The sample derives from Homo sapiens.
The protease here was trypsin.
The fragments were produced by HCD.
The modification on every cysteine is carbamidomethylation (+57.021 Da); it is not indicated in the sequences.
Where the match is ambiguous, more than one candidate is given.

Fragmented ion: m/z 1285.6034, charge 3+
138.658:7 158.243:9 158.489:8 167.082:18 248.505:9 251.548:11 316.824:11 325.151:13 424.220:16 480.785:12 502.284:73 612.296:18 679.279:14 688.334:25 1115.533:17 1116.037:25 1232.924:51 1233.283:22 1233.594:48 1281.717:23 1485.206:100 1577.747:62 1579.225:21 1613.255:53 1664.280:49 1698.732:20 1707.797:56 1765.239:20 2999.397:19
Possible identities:
#1 ASPSVSTAGQPNWNLDEQLKQNGGLAWSDDADGGRGR - 60%
Annotated peaks:
502.284: y5
688.334: y13 2+
1115.533: y21 2+
1485.206: y27 2+
1577.747: y29 2+
1613.255: y30 2+
1232.924: y35 3+
325.151: b4-H2O
424.220: b5-H2O
612.296: b7-H2O
1116.037: y21 2+ isotope